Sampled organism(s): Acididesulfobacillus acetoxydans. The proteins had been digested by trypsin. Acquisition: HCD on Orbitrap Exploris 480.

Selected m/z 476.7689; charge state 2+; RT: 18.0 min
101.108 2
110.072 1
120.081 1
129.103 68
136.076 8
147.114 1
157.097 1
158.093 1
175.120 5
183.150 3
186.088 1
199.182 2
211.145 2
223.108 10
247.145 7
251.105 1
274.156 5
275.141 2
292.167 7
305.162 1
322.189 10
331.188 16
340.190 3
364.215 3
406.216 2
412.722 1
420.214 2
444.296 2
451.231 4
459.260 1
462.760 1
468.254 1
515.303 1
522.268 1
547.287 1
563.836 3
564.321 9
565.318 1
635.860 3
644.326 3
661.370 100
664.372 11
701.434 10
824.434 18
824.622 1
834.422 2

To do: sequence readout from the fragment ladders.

For precursor m/z 476.7689 and charge 2+: neutral mass 951.523 Da.

y series read C-terminus first; origin at water plus a proton (19.018):
y1 175.120: +156.102 = R
y2 322.189: +147.069 = F
y3 451.231: +129.042 = E
y4 564.321: +113.090 = L/I
y5 661.370: +97.049 = P
y6 824.434: +163.064 = Y
From the last y ion up to MH+: 128.10 = K

Matched to KYPLEFR, 951.518 Da calc. Telling L from I takes more than these masses.

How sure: firm, 99%
Labelled peaks:
101.108: a1
120.081: imm F
136.076: imm Y
158.093: y1-NH3
175.120: y1
183.150: int PL-CO
211.145: int PL
274.156: b2-H2O
275.141: b2-NH3
292.167: b2
305.162: y2-NH3
322.189: y2
331.188: y5++
340.190: int PLE
412.722: y6++
451.231: y3
468.254: precursor-NH3++
547.287: y4-NH3
564.321: y4
661.370: y5
824.434: y6